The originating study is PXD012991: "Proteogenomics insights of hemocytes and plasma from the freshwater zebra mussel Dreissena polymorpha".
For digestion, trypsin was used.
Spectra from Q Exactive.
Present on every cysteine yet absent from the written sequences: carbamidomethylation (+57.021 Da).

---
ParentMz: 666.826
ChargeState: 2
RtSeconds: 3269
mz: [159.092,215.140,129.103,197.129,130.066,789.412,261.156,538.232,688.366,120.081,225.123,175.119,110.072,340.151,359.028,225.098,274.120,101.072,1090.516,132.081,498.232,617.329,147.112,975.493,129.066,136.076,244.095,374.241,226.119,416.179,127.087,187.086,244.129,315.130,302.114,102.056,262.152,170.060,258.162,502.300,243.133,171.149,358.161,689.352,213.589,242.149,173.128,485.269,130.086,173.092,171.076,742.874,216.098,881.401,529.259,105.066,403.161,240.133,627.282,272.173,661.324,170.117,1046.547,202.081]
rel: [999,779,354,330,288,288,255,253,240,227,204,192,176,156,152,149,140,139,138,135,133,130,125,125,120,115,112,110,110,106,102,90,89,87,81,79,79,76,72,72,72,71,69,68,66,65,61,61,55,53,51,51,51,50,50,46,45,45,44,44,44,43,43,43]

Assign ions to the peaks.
{"y1 +K": 147.11, "y2 +N": 261.16, "y3 +I": 374.24, "y4 +Q": 502.30, "y5 +D": 617.33, "y6 +A": 688.37, "y7 +T": 789.41, "y8 +W": 975.49, "y9 +D": 1090.52, "b2 +EI": 243.13, "b3 +D": 358.16, "y1-H2O": 129.10, "y1-NH3": 130.09, "y2-NH3": 244.13, "y4-NH3": 485.27, "b2-H2O": 225.12, "b3-H2O": 340.15, "b5-H2O": 627.28, "a1": 102.06, "a2": 215.14, "TA internal": 173.09, "DQ-CO internal": 216.10, "QI internal": 242.15, "DQ internal": 244.10, "DW-CO internal": 274.12, "DW internal": 302.11, "ADQ internal": 315.13, "DWT internal": 403.16, "TADQ internal": 416.18, "Q immonium": 101.07, "W immonium": 159.09}

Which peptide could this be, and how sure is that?
EIDWTADQINK (prob. 99%)

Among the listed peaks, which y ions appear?
y1, y2, y3, y4, y5, y6, y7, y8 and y9.

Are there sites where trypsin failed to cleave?
Zero missed sites.

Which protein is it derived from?
Uncharacterized protein (DPMN_076841, A0A9D3YMB4), residues 61 to 71.

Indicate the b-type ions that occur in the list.
b2 and b3.